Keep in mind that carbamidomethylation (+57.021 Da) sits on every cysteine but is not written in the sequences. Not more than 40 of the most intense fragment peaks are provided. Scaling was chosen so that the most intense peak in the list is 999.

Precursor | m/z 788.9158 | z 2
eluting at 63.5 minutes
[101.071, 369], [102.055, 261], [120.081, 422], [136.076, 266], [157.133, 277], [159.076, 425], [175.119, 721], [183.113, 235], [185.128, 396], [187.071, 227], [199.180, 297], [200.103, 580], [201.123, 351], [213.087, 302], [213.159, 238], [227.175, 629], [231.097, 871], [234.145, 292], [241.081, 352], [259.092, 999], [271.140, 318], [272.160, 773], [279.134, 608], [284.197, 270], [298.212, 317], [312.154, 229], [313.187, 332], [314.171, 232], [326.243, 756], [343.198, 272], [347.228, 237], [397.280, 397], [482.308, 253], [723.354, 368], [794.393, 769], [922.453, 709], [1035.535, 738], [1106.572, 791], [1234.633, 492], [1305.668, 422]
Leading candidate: SAIAQALQAYQAWR
P(correct): 99%
Modifications: none
Elemental formula: C71H109N21O20
Monoisotopic mass: 1575.8158 Da
Precursor mass error: +0.8 ppm
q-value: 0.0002
Taxon: Synechococcus elongatus
Observed mass: 1575.817 Da
Stretches of unproven order: S1-A2, Y10-W13
Annotation:
[101.071, 369] <Imm-Q>, [102.055, 261] <none>, [120.081, 422] <none>, [136.076, 266] <Imm-Y>, [157.133, 277] <none>, [159.076, 425] <b(2)>, [175.119, 721] <y(1)>, [183.113, 235] <none>, [185.128, 396] <none>, [187.071, 227] <none>, [199.180, 297] <none>, [200.103, 580] <none>, [201.123, 351] <none>, [213.087, 302] <none>, [213.159, 238] <none>, [227.175, 629] <none>, [231.097, 871] <none>, [234.145, 292] <none>, [241.081, 352] <none>, [259.092, 999] <none>, [271.140, 318] <int(AQA)>, [272.160, 773] <b(3)>, [279.134, 608] <none>, [284.197, 270] <none>, [298.212, 317] <none>, [312.154, 229] <none>, [313.187, 332] <int(IAQ)>, [314.171, 232] <none>, [326.243, 756] <none>, [343.198, 272] <b(4)>, [347.228, 237] <none>, [397.280, 397] <none>, [482.308, 253] <none>, [723.354, 368] <y(5)>, [794.393, 769] <y(6)>, [922.453, 709] <y(7)>, [1035.535, 738] <y(8)>, [1106.572, 791] <y(9)>, [1234.633, 492] <y(10)>, [1305.668, 422] <y(11)>

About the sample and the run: The sample was sourced from Synechococcus elongatus PCC 7942 = FACHB-805. Sample details: strain: PCC 7942; material: isolated thylakoid membranes; genotype: wild type; medium: BG11; treatment: growth light (40 µmol photons m-2 s-1); time: 14 days. Enzyme used for proteolysis: trypsin. Instrument used: Q Exactive.